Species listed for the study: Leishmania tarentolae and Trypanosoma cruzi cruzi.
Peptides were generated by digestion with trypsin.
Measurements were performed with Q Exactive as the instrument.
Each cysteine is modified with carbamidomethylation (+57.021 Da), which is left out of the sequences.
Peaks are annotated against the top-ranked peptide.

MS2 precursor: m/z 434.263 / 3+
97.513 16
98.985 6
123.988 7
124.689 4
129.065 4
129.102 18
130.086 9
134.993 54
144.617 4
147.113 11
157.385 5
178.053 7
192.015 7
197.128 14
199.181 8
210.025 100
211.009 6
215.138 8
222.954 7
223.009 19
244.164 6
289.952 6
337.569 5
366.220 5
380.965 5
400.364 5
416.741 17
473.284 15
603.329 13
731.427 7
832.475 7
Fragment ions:
147.113 → y1 +K
603.329 → y5
731.427 → y6 +K
366.220 → y6²⁺
832.475 → y7 +T
416.741 → y7²⁺
473.284 → y8²⁺ +L
129.102 → y1-H2O
130.086 → y1-NH3
215.138 → a2
Leading candidate: ELLLTKEDLVK
Probability correct: 99%
Calculated mass: 1299.7650 Da | Explained intensity: 27% | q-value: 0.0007 | Source protein: Putative mitochondrial RNA binding complex 1 subunit (C3747_81g28, A0A2V2WKQ8)